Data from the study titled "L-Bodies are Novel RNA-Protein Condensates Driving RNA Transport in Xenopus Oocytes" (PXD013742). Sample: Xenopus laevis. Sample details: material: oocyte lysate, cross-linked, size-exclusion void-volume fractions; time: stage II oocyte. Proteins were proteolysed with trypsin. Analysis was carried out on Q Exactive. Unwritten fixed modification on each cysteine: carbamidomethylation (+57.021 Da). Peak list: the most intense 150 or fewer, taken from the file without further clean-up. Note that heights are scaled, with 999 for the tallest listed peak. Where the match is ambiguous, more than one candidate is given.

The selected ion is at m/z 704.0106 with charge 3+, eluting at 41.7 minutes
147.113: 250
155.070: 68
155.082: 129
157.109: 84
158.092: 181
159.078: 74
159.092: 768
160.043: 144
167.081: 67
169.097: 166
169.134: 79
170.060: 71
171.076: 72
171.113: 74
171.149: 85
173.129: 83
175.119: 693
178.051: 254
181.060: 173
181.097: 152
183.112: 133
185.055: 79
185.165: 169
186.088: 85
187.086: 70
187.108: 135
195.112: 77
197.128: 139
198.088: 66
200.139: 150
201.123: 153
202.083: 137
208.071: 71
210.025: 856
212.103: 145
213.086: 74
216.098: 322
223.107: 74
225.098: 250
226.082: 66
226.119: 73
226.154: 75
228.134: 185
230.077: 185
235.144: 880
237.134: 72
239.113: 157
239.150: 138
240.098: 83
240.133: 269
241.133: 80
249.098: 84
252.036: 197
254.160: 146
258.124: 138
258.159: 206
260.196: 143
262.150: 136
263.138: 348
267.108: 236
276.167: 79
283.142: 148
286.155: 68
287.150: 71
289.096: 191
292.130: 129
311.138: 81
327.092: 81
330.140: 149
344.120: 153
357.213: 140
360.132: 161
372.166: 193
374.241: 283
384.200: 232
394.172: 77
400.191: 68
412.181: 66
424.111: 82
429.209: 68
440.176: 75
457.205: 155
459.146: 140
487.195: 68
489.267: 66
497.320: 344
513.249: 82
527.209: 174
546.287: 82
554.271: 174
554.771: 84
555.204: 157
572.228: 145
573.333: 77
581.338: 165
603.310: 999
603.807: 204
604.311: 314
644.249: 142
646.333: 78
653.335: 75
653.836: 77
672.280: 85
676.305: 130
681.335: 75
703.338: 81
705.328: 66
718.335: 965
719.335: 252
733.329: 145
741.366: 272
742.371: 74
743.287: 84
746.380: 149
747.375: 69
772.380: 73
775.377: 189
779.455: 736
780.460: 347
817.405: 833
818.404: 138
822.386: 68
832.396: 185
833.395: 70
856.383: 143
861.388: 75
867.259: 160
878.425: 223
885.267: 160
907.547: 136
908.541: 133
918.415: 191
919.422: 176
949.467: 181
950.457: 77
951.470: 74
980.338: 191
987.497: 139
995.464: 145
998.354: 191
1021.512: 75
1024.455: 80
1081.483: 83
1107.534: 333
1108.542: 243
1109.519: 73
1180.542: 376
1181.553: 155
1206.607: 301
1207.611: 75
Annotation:
y6 603.310
y7 718.335
a2 235.144
y8 817.405
b10 1180.542
b2 263.138
y6 13C 604.311
y3 374.241
y7 13C 719.335
y1 147.113
internal FVH 384.200
b6 775.377
b7 832.396
internal DGG 230.077
b10 13C 1181.553
internal GGDN 344.120
b8 995.464
y2 260.196
y3-NH3 357.213
y8 13C 818.404
y5 546.287
b5 646.333
b7 13C 833.395
internal HEGY 487.195
y4 489.267
Likeliest peptide: VYFVHEGYQGLVDGGDNIK, probability 0.99
Monoisotopic mass: 2109.0167 Da; Intensity explained: 29%; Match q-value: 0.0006; Precursor neutral mass: 2109.010 Da; Residues the ladder does not order: V1-Y2, F3-H5, Q9-G10